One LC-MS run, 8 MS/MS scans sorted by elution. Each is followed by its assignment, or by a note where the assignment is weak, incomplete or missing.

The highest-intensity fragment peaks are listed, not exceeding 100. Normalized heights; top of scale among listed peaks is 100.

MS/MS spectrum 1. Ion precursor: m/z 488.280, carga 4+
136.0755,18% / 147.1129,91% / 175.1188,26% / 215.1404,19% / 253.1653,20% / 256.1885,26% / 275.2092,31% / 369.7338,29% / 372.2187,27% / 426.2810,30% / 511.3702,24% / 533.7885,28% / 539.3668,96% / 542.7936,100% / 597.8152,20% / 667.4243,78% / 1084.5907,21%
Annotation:
- 147.1129: y1 +K
- 275.2092: y2 +K
- 1084.5907: y9
- 542.7936: y9^2
- 426.2810: b4
- 539.3668: b5 +L
- 667.4243: b6 +Q
- 369.7338: b7^2 +A
- 533.7885: y9-H2O^2
- 597.8152: y10-H2O^2
- 253.1653: b2-NH3
- 511.3702: a5
Suggested sequence: IRVGLQAQPM(ox)HSELVKK, 0.90

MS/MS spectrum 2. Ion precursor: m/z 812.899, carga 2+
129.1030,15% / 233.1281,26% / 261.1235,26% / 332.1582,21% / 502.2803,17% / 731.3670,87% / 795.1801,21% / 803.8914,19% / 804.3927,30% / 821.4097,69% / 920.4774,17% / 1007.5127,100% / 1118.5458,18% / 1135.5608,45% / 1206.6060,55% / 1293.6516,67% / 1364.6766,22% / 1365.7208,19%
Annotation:
- 821.4097: y8
- 920.4774: y9 +V
- 1007.5127: y10 +S
- 1135.5608: y11 +Q
- 1206.6060: y12 +A
- 1293.6516: y13 +S
- 1364.6766: y14 +A
- 731.3670: y15^2 +P
- 261.1235: b2 +YP
- 332.1582: b3 +A
- 804.3927: b8
- 1118.5458: y11-NH3
- 233.1281: a2
- 803.8914: precursor-H2O^2
Suggested sequence: YPASAQSVTNTSSVGR, 0.99

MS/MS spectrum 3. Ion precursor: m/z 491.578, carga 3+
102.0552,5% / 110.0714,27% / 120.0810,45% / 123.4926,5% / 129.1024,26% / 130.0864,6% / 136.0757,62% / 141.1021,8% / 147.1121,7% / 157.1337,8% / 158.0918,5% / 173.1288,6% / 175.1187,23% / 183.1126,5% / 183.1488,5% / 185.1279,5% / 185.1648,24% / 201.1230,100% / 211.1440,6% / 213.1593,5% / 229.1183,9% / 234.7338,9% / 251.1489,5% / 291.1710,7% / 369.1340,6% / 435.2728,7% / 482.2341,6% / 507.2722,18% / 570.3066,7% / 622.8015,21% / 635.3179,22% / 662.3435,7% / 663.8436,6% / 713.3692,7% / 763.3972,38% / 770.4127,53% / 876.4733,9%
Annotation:
- 175.1187: y1 +R
- 662.3435: y6
- 763.3972: y7 +T
- 876.4733: y8 +I
- 507.2722: y9^2 +H
- 622.8015: y11^2 +AC(cam)
- 229.1183: b2 +DL
- 158.0918: y1-NH3
- 201.1230: a2
- 157.1337: int. LA-CO
- 185.1279: int. LA
- 251.1489: int. HI
- 369.1340: int. AC(cam)H
- 110.0714: imm H
Suggested sequence: DLAC(cam)HITSDLATR, 0.99

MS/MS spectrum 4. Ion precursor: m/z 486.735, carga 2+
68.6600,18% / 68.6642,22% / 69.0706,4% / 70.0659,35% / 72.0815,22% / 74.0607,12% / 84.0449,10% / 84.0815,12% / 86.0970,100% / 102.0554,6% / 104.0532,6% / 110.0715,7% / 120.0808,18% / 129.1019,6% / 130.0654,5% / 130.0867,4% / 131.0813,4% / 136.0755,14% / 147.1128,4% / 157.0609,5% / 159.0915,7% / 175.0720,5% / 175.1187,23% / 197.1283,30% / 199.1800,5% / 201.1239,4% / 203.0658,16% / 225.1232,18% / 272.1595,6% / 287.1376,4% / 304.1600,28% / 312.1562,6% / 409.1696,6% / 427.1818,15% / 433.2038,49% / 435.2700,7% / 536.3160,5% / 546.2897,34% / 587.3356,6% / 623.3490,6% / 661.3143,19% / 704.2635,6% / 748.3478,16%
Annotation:
- 175.1187: y1 +R
- 304.1600: y2 +E
- 433.2038: y3 +E
- 546.2897: y4 +I
- 661.3143: y5 +D
- 748.3478: y6 +S
- 225.1232: b2 +(pyro)-QL
- 312.1562: b3 +S
- 427.1818: b4 +D
- 287.1376: y2-NH3
- 409.1696: b4-H2O
- 84.0449: a1
- 197.1283: a2
- 175.0720: int. SD-CO
- 201.1239: int. LS
- 203.0658: int. SD
- 86.0970: imm L/I
- 102.0554: imm E
Suggested sequence: (pyro)-QLSDIEER, 0.99
Further peaks fit a co-eluting peptide: SGSHGYDMSTFIR, charge 3, m/z 486.55; its peaks: y3 435.2700, y4 536.3160, y5 623.3490, b7 704.2635

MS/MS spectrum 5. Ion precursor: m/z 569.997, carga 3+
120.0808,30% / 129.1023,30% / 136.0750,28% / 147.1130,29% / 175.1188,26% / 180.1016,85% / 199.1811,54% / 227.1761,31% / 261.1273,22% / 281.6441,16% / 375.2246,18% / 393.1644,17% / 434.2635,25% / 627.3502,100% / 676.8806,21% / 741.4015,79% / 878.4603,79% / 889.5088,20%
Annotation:
- 175.1188: y1 +R
- 434.2635: y7^2
- 627.3502: y11^2
- 676.8806: y12^2 +V
- 741.4015: y13^2 +E
- 227.1761: b2 +LL
- 199.1811: a2
Suggested sequence: LLEVLSGEQLPRPTR, 0.90

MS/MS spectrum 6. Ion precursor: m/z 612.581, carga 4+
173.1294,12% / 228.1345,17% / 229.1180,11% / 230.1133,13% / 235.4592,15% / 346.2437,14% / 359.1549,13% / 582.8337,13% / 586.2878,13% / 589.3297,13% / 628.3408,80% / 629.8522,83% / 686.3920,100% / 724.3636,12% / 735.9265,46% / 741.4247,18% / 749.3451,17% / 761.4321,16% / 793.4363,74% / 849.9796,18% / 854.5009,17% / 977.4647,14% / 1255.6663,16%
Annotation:
- 346.2437: y3 +KAK
- 589.3297: y6 +AGD
- 629.8522: y12^2
- 686.3920: y13^2 +L
- 735.9265: y14^2 +V
- 793.4363: y15^2 +D
- 849.9796: y16^2 +L
- 228.1345: b2 +IN
- 586.2878: b5 +TQE
- 749.3451: b6 +Y
- 977.4647: b8 +LD
- 229.1180: int. LD
- 230.1133: int. TQ
- 359.1549: int. TQE
Suggested sequence: INTQEYLDVLGRPM(ox)VLAGDKAK, 0.90

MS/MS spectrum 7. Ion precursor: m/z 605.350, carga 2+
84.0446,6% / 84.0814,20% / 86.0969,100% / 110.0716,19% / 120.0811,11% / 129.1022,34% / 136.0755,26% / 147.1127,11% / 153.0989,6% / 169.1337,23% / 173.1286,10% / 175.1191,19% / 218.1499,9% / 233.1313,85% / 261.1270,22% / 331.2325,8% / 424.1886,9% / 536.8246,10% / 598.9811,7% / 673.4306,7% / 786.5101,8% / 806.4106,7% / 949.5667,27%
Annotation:
- 147.1127: y1 +K
- 218.1499: y2 +A
- 331.2325: y3 +L
- 673.4306: y6 +QTL
- 786.5101: y7 +L
- 949.5667: y8 +Y
- 261.1270: b2 +M(ox)I
- 424.1886: b3 +Y
- 129.1022: y1-H2O
- 233.1313: a2
- 84.0446: imm Q-NH3
- 84.0814: imm K-NH3
- 86.0969: imm L/I
- 136.0755: imm Y
Suggested sequence: M(ox)IYLQTLLAK, 0.99

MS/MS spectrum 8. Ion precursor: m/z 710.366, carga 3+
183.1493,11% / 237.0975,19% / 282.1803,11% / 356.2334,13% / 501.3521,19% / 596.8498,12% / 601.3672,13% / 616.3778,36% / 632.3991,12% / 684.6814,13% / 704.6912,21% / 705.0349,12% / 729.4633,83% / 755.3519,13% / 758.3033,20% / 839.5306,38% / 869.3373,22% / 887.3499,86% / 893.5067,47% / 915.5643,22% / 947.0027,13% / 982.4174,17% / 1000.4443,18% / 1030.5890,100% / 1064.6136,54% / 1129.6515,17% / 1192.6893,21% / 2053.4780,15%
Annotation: -
Suggested sequence: no reliable match

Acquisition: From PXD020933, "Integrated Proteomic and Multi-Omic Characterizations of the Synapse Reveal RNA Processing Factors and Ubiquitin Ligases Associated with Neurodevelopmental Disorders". The study covers Homo sapiens and Mus musculus. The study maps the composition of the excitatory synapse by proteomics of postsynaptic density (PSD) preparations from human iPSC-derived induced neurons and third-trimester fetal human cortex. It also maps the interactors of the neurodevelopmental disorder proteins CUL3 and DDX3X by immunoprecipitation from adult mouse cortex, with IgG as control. PSD fractionation (sucrose/Triton/deoxycholate) or antibody immunoprecipitation from cortex lysate; SDS-PAGE, gel slices trypsin-digested, peptides extracted, stage-tip desalting; nanoLC (EASY-nLC1200) on Q Exactive Plus Orbitrap. Sample details: material: fetal cortex; time: third trimester; extract: postsynaptic density fraction. The peptides come from proteins digested with trypsin. For these spectra the fragmentation method was HCD.